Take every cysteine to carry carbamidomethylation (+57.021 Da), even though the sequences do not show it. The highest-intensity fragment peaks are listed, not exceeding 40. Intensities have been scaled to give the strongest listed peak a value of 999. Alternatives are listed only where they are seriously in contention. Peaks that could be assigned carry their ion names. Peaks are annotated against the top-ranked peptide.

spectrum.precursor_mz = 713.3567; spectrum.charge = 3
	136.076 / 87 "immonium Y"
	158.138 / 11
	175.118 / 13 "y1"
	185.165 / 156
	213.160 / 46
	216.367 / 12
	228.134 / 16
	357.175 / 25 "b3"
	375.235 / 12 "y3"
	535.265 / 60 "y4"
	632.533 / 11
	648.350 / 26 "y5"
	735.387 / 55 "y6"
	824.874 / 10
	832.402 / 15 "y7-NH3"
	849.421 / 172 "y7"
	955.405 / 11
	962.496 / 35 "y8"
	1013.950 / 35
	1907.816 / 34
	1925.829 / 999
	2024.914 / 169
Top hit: LENINGVTDGYLNSLCTVR 90%
Chemical formula: C90H148N26O32S
Theoretical neutral mass: 2137.0474 Da
Explained intensity: 25%
Cleavages seen: 8 of 18
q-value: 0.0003
Protein: Desmoplakin (DSP, P15924)
Taxon: Homo sapiens
Neutral mass: 2137.048 Da

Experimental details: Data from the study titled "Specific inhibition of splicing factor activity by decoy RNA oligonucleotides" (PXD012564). Source species: Homo sapiens. Experimental condition: strain: HEK293; material: nuclear extract; extract: biotinylated RNA oligonucleotide pull-down. Cleaved with trypsin. Spectra from Q Exactive. The software merged each recognised isotope cluster into one peak at charge 1.